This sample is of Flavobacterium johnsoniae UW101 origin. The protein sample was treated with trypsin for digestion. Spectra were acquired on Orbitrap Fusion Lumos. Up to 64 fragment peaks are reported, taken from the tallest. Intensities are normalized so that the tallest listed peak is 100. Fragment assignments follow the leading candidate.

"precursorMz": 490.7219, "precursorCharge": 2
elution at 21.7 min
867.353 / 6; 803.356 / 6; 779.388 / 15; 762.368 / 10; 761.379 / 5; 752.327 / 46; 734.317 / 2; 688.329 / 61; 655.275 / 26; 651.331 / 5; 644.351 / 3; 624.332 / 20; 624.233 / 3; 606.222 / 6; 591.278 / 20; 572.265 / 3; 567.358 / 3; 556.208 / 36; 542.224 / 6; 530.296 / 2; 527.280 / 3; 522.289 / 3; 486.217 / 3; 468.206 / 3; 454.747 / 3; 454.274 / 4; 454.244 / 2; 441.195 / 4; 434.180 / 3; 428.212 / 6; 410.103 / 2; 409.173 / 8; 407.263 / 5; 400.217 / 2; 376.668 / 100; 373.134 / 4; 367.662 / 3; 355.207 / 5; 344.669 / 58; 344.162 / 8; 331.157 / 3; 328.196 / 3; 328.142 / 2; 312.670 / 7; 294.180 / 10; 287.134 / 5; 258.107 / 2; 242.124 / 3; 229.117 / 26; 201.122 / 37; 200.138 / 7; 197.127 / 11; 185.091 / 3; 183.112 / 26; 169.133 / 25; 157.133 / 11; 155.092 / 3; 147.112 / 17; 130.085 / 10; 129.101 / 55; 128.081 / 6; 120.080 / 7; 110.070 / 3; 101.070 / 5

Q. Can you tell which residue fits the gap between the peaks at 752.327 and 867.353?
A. A residue mass of 115.027, that of aspartate (D), matches the observed gap of 115.026.

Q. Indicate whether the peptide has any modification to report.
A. Yes, this peptide has oxidation on M5 and oxidation on M6.

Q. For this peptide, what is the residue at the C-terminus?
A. Residue: lysine (K).

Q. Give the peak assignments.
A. y1 at 147.112, y3 at 409.173, y4 at 556.208, y5 at 655.275, y5 2+ at 328.142, y6 at 752.327, y6 2+ at 376.668, y7 at 867.353, y7 2+ at 434.180, b2 at 229.117, y1-H2O at 129.101, y1-NH3 at 130.085, y5-CH4SO at 591.278, y6-CH4SO at 688.329, y6-H2O at 734.317, y6-CH4SO 2+ at 344.669, y6-H2O 2+ at 367.662, y7-CH4SO at 803.356, a2 at 201.122, int(PV-CO) at 169.133, int(PV) at 197.127, int(PVM(ox)) at 344.162, int(M(ox)M(ox)D) at 410.103, int(PVM(ox)M(ox)D) at 606.222

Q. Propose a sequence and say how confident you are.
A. LDPVM(ox)M(ox)DK (very high)
Probable second peptide in the scan: AKQEDIFK/2 at m/z 489.76, with b2 at 200.138, y2 at 294.180, b3 at 328.196, y3 at 407.263, y4 at 522.289, b5 at 572.265, y5 at 651.331, y6 at 779.388